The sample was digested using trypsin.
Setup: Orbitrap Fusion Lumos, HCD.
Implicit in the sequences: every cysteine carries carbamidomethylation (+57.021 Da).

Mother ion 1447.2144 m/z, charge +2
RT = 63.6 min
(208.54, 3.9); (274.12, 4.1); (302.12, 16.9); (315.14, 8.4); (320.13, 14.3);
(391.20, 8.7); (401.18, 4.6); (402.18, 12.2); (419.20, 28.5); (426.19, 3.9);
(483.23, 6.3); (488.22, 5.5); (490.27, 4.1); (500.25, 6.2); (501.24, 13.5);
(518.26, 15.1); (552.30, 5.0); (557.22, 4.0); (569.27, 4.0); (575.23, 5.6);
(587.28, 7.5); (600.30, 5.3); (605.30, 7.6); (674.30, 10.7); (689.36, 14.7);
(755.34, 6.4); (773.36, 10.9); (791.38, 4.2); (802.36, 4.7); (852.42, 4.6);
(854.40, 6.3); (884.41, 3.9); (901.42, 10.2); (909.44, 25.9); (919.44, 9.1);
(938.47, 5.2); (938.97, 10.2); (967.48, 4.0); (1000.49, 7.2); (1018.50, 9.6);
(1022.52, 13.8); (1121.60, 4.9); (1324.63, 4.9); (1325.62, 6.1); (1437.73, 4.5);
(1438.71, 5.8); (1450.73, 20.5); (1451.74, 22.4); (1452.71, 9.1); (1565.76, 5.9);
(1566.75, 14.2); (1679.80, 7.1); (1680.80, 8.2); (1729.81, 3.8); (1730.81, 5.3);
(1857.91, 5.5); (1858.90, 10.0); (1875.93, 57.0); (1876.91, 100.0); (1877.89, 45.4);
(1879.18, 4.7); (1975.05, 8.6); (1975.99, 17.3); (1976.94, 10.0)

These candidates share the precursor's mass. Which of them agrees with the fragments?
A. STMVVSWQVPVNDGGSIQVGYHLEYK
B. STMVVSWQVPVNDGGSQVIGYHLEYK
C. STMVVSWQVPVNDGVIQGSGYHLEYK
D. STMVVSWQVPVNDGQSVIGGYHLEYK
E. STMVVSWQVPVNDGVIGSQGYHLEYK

Candidate B, STMVVSWQVPVNDGGSQVIGYHLEYK.

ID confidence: confident
Fragment assignments: int. SW = 274.12, b3-H2O = 302.12, int. WQ = 315.14, b3 = 320.13, a4 = 391.20, b4-H2O = 401.18, int. SWQ = 402.18, b4 = 419.20, a5 = 490.27, b5-H2O = 500.25, int. VSWQ = 501.24, b5 = 518.26, y4 = 552.30, b6-H2O = 587.28, b6 = 605.30, y5 = 689.36, b7-H2O = 773.36, b7 = 791.38, y6 = 852.42, b8-H2O = 901.42, y7 = 909.44, b8 = 919.44, y17++ = 938.47, y17++ 13C = 938.97, b9-H2O = 1000.49, b9 = 1018.50, y8 = 1022.52, y9 = 1121.60, parent-NH3++ = 1438.71, y13 = 1450.73, y13 13C = 1451.74, y14 = 1565.76, y15 = 1679.80, y15 13C = 1680.80, y17-H2O = 1857.91, y17-NH3 = 1858.90, y17 = 1875.93